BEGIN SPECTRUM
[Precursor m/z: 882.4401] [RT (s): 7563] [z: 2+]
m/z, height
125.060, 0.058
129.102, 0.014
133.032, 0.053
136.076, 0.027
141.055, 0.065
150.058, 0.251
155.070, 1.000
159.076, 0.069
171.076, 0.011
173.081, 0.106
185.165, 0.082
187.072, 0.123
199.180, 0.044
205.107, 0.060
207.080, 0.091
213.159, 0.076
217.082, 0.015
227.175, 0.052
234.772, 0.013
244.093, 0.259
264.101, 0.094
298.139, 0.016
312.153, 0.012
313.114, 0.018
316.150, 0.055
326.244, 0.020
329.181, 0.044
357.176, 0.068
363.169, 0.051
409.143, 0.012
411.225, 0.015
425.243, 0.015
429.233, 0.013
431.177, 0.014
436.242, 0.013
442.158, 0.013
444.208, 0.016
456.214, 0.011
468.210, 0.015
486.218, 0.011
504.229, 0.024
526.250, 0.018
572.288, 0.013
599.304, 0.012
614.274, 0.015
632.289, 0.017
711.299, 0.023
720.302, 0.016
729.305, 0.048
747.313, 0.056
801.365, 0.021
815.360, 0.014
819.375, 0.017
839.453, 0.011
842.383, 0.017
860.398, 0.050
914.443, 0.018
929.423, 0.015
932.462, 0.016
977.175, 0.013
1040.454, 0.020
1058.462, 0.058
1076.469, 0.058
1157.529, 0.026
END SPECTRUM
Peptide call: DAGLSTSDISEVLLVGGM
Confidence: secure
Mods: none
Formula: C74H126N18O29S
Calculated mass: 1762.8659 Da
Precursor mass error: -0.1 ppm
Backbone bonds with an ion: 12 of 17
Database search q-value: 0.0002
Protein match: Import motor subunit, mitochondrial (SSC1, P0CS90)
Peptide ends: one end was not made by the enzyme
Order not shown by the fragments: D1-A2, T6-S7, S10-E11, V12-L14
Fragment annotation: 150.058 y1+, 159.076 a2+, 187.072 b2+, 207.080 y2+, 244.093 b3+, 264.101 y3+, 298.139 int SDI-H2O, 316.150 int SDI, 326.244 int VLL, 329.181 a4+, 357.176 b4+, 363.169 y4+, 429.233 int ISEV, 444.208 b5+, 614.274 b7-H2O+, 632.289 b7+, 729.305 b8-H2O+, 747.313 b8+, 842.383 b9-H2O+, 860.398 b9+, 929.423 b10-H2O+, 1058.462 b11-H2O+, 1076.469 b11+, 1157.529 b12-H2O+

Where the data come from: Sample source (organism): Saccharomyces cerevisiae. Sample conditions: medium: YPD. The digest was prepared with trypsin. Instrument used: Q Exactive HF.